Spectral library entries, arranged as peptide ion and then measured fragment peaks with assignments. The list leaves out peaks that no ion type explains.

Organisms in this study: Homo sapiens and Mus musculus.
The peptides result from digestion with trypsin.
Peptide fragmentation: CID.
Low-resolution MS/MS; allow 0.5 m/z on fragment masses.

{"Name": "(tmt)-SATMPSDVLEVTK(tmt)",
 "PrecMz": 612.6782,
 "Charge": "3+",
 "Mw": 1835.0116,
 "mz_values": [376.30, 377.30, 477.29, 478.24, 509.82, 566.36, 576.55, 600.78, 620.30, 630.91, 680.45, 687.38, 705.50, 731.00, 818.48, 919.44, 1018.43, 1019.52, 1131.58],
 "intensity_values": [529, 33, 473, 48, 280, 326, 190, 197, 91, 431, 733, 29, 136, 999, 30, 29, 69, 14, 14],
 "ann": ["y1", "y1 M+1", "y2", "y2 M+1", "b8(2+)", "b9(2+)", "y3", "y9-NH3(2+)", "b4", "b10(2+)", "b11(2+)", "y4-H2O", "y4", "b12(2+)", "y5", "b7", "b8", "b8 M+1", "b9"]}
Match confidence: 99%

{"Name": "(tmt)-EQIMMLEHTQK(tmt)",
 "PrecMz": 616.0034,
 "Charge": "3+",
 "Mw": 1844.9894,
 "mz_values": [371.59, 376.18, 504.34, 505.21, 600.26, 605.35, 606.27, 610.06, 621.49, 672.21, 731.34, 736.00, 742.40, 871.57, 975.42, 1104.56, 1105.47, 1241.55],
 "intensity_values": [103, 112, 208, 55, 54, 357, 54, 999, 34, 141, 156, 123, 135, 59, 67, 185, 46, 21],
 "ann": ["y4(2+)", "y1", "y2", "y2 M+1", "b3", "y3", "y3 M+1", "precursor-H2O(3+)", "b8(2+)", "b9(2+)", "b4", "b10(2+)", "y4", "y5", "b6", "b7", "b7 M+1", "b8"]}
Match confidence: 99%

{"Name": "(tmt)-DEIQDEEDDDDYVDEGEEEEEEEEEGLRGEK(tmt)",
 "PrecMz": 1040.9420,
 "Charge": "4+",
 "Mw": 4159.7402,
 "mz_values": [509.32, 562.12, 587.35, 715.30, 716.32, 767.51, 831.60, 856.45, 871.93, 896.41, 959.47, 1025.84, 1054.20, 1088.38, 1089.35, 1118.89, 1175.91, 1225.59, 1307.29, 1364.62, 1548.62, 1549.57],
 "intensity_values": [200, 231, 371, 503, 179, 145, 348, 431, 558, 351, 345, 146, 772, 377, 216, 164, 999, 904, 215, 110, 233, 197],
 "ann": ["y7(2+)", "y3", "b3", "b4", "b4 M+1", "y11(2+)", "y5", "b12(2+)", "y20(3+)", "y13(2+)", "b6", "y15(2+)", "y16(2+)", "b7", "b7 M+1", "y17(2+)", "y18(2+)", "y19(2+)", "y20(2+)", "y21(2+)", "b11", "b11 M+1"]}
Match confidence: 99%